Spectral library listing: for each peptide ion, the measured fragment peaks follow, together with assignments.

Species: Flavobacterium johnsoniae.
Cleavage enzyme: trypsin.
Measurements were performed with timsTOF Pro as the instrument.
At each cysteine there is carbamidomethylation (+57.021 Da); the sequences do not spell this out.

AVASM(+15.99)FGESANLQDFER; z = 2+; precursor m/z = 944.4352
(377.181 0.03)
(451.229 0.04) = y3
(458.209 0.04) = b5-H2O
(555.220 0.03)
(566.260 0.07) = y4
(568.212 0.03)
(602.277 0.12)
(605.278 0.03) = b6-H2O
(608.279 0.03)
(623.286 0.05) = b6
(636.250 0.03)
(654.293 0.02)
(694.309 0.05) = y5
(738.314 0.03)
(765.342 0.15)
(781.825 0.02)
(785.335 0.03)
(807.408 0.04) = y6
(809.382 0.04)
(850.877 0.02) = y15-NH3(2+)
(859.382 0.04) = y15(2+)
(878.420 0.08)
(921.437 0.06) = y7
(937.423 0.04)
(992.481 0.03) = y8
(1006.491 0.08)
(1013.467 0.03)
(1079.492 0.19) = y9
(1107.539 0.08)
(1126.536 0.05)
(1194.553 0.03) = b12
(1238.569 0.06)
(1265.576 0.09) = y11
(1385.631 0.03)
(1412.648 0.05) = y12
(1718.724 0.09)
(1824.860 0.05)
(1869.825 0.25)
(1887.859 1.00) = p
(1890.875 0.34)
Est. probability: 0.99

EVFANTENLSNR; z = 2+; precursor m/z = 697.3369
(358.174 0.13) = b3-H2O
(376.190 0.25) = b3
(377.199 0.04)
(447.218 0.04) = b4
(489.278 0.17) = y4
(492.727 0.04)
(516.250 0.04)
(546.232 0.06)
(562.232 0.05)
(573.277 0.04)
(575.275 0.09)
(603.315 0.14) = y5
(644.301 0.08) = b6-H2O
(679.329 0.06)
(684.339 0.07)
(689.825 0.15)
(699.347 0.13)
(732.364 0.30) = y6
(810.387 0.04)
(833.410 0.41) = y7
(930.429 0.18) = y8-NH3
(947.450 0.60) = y8
(1000.484 0.06) = b9-H2O
(1001.465 0.10) = b9-NH3
(1018.495 0.39) = b9
(1019.483 0.09)
(1037.510 0.12)
(1130.536 0.04)
(1148.535 0.28) = y10-NH3
(1151.542 0.08)
(1165.553 0.74) = y10
(1218.540 0.05)
(1220.619 0.05)
(1249.627 0.05)
(1265.616 0.07)
(1323.604 0.09)
(1358.653 0.20)
(1377.639 0.25)
(1394.706 1.00)
(1396.683 0.52)
Est. probability: 0.99

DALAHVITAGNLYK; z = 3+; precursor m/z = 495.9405
(310.174 0.20) = y2
(318.142 0.10)
(322.187 0.20) = int LAH
(344.159 0.20) = int TAGN
(346.707 0.14)
(394.183 0.09)
(403.203 0.10)
(407.574 0.10)
(421.253 0.18) = int LAHV
(448.246 0.09)
(480.261 0.34)
(490.243 0.13) = b5-H2O
(504.298 0.13)
(506.346 0.17)
(508.255 0.28) = b5
(534.338 0.18)
(538.307 0.11)
(590.317 0.13)
(593.833 0.42) = y11(2+)
(594.322 0.61) = y5
(607.320 0.44) = b6
(641.877 0.18)
(648.343 0.11) = y6-NH3
(665.366 0.99) = y6
(685.901 0.12) = y13(2+)
(706.422 0.12)
(720.406 0.21) = b7
(766.408 1.00) = y7
(803.449 0.33) = b8-H2O
(821.455 0.11) = b8
(833.445 0.10)
(849.499 0.10)
(862.472 0.09) = y8-NH3
(874.477 0.10) = b9-H2O
(879.491 0.62) = y8
(931.436 0.09)
(978.554 0.24) = y9
(1115.620 0.97) = y10
(1299.744 0.50) = y12
(1374.778 0.12)
Est. probability: 0.99

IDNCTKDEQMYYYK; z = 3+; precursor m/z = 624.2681
(214.119 0.07)
(310.176 0.14) = y2
(336.133 0.08)
(355.059 0.14)
(373.153 0.07)
(382.148 0.07)
(384.674 0.07)
(473.244 0.31) = y3
(489.208 0.10)
(510.222 0.10) = y11(3+)
(517.609 0.07)
(526.629 0.07)
(553.240 0.12)
(620.361 0.09)
(621.481 0.08)
(634.788 0.10)
(636.309 0.23) = y4
(675.803 0.07) = y10-H2O(2+)
(685.316 0.11)
(729.772 0.07)
(746.827 0.09)
(767.347 0.13) = y5
(815.328 0.08)
(822.353 0.46)
(840.096 0.15)
(870.364 0.17) = y13-H2O(2+)
(879.371 0.97) = y13(2+)
(895.395 0.15) = y6
(939.330 0.07)
(991.402 0.14)
(1077.354 0.09)
(1124.440 0.12)
(1140.472 0.17)
(1249.554 0.18) = y9-H2O
(1528.628 0.08) = y11
(1625.600 0.16)
(1642.695 0.74) = y12
(1740.645 0.69)
(1758.708 1.00)
(1870.826 0.33)
Est. probability: 0.99